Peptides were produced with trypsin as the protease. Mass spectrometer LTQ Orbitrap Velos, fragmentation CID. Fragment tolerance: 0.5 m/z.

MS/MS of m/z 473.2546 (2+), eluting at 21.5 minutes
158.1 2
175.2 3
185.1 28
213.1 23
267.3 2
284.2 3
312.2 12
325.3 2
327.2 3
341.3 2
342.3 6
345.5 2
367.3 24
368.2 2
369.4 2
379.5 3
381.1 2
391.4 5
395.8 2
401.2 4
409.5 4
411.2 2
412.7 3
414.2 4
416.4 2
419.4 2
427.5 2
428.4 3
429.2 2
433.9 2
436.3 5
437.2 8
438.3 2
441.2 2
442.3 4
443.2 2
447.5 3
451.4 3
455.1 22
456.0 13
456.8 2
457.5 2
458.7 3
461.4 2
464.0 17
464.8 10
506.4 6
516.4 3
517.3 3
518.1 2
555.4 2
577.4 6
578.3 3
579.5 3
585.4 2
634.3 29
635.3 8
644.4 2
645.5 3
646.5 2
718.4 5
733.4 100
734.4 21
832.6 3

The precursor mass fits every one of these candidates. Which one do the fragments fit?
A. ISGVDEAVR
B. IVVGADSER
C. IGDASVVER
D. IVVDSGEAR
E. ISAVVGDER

B, which is IVVGADSER.

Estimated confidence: confident
Assignments:
* 175.2 = y1
* 185.1 = a2
* 213.1 = b2
* 284.2 = a3
* 312.2 = b3
* 367.3 = y7++
* 369.4 = b4
* 391.4 = y3
* 464.0 = precursor-H2O++
* 506.4 = y4
* 555.4 = b6
* 577.4 = y5
* 634.3 = y6
* 635.3 = y6 13C
* 733.4 = y7
* 734.4 = y7 13C
* 832.6 = y8